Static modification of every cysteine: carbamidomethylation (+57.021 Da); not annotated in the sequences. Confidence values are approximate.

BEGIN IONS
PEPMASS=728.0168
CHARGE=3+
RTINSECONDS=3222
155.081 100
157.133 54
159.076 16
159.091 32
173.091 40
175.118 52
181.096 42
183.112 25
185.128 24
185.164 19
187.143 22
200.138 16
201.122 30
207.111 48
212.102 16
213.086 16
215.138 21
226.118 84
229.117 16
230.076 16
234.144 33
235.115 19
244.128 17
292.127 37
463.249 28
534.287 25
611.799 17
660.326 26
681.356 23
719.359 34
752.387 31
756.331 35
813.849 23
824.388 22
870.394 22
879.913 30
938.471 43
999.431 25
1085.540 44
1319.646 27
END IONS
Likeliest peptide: ATAYQVDNPHFWAFAGTASK
Confidence in the match: 99%
Chemical formula: C101H140N26O29 | Calculated mass: 2181.0280 Da | Intensity explained: 57% | Cleavages seen: 12 of 19 | From protein: Phytanoyl-CoA dioxygenase (PTTT1_LOCUS26214, A0A8J9X7G7) | Organism: Phaeodactylum tricornutum | Residues the ladder does not order: A1-T2, Y4-Q5, V6-N8, G16-A18, S19-K20
Peak assignments:
155.081	b2-H2O
226.118	b3-H2O
1085.540	y10
938.471	y9
173.091	b2
292.127	internal-YQ
234.144	y2
159.091	immonium W
752.387	y8
879.913	b16-H2O^2
463.249	y5
1319.646	y12
660.326	y12^2
534.287	y6
681.356	y7
824.388	y15^2
244.128	b3
611.799	y11^2
212.102	internal-NP
159.076	internal-GT
230.076	internal-DN

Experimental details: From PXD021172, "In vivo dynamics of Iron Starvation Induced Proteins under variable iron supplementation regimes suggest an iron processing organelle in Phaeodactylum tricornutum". Derived from Phaeodactylum tricornutum. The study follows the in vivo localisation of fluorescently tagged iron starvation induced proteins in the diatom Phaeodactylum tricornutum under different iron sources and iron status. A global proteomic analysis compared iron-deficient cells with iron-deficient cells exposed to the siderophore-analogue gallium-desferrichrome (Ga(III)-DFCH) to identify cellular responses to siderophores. Recorded for this sample: material: cells. For digestion, trypsin was used. The instrument was Q Exactive Plus.